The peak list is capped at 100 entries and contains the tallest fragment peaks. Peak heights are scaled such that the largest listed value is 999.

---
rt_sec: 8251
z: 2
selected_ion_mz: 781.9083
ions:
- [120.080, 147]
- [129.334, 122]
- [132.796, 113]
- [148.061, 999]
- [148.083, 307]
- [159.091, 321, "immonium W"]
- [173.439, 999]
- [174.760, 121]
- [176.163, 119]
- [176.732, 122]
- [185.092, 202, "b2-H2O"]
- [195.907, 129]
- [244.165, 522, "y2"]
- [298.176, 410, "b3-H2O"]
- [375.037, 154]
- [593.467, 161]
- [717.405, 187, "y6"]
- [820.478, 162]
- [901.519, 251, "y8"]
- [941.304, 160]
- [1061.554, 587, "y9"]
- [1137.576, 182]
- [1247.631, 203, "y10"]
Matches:
1. TTLWC[Carbamidomethyl]ALQMTLPK - highly likely
Mods: carbamidomethylation on C5
Chemical formula: C70H115N17O19S2
Calculated mass: 1561.7997 Da
Error: +1.5 ppm
Bonds covered: 5 of 12
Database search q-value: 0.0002
Taxon: Mus musculus
Measured neutral mass: 1561.802 Da

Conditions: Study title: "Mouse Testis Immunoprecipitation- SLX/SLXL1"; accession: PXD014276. Taxonomy: Mus musculus. Experimental condition: material: testis lysate; treatment: SLX/SLXL1 antibody immunoprecipitation. Protein digestion was performed with trypsin. Frag. method: HCD.